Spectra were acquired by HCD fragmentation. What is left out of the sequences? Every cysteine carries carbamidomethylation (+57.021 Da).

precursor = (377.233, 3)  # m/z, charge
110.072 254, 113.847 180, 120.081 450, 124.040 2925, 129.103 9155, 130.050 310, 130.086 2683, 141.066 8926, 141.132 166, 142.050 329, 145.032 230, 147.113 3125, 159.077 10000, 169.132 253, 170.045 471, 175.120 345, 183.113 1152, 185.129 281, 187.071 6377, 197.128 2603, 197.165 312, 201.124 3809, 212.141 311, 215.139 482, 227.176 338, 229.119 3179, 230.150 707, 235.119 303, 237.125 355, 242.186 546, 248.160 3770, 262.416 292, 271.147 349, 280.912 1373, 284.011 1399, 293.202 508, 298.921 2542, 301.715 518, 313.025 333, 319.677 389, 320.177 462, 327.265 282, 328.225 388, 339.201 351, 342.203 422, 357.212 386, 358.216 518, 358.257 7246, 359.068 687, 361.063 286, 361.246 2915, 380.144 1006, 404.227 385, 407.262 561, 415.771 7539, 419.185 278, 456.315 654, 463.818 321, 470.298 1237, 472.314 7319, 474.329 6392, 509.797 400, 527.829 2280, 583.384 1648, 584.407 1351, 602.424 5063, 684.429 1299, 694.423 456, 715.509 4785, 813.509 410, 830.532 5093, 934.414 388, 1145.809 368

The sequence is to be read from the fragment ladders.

The neutral mass calculated from the precursor m/z 377.233 and charge 3+ is 1128.677 Da.

With water plus a proton (19.018) as the starting point, the y ladder from the C-terminus reads:
y1 147.113: +128.095 = K
y2 248.160: +101.047 = T
y3 361.246: +113.086 = L/I
y4 474.329: +113.083 = L/I
y5 602.424: +128.095 = K
y6 715.509: +113.085 = L/I
y7 830.532: +115.023 = D
Going from the last y ion to the whole peptide (MH+): 299.15 = a gap, perhaps L/I + W

From these steps alone: <299.15>DLKLLTK. Each L may be isoleucine.

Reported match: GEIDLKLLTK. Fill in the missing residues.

299.15 = GEI (calculated 299.148)
Total: 1128.675 Da calculated, 1128.677 Da from the precursor.

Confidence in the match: confident, 99%
Annotation:
147.11,y1
248.16,y2
361.25,y3
474.33,y4
602.42,y5
301.72,y5^2
715.51,y6
358.26,y6^2
830.53,y7
415.77,y7^2
472.31,y8^2
187.07,b2
129.10,y1-H2O
130.09,y1-NH3
230.15,y2-H2O
456.32,y4-H2O
293.20,y5-NH3^2
813.51,y7-NH3
407.26,y7-NH3^2
527.83,y9-H2O^2
319.68,b6-H2O^2
159.08,a2
197.13,int. LT-H2O
201.12,int. ID-CO
215.14,int. LT
227.18,int. LL
229.12,int. ID
242.19,int. LK
328.23,int. LLT
342.20,int. IDL
357.21,int. DLK
470.30,int. IDLK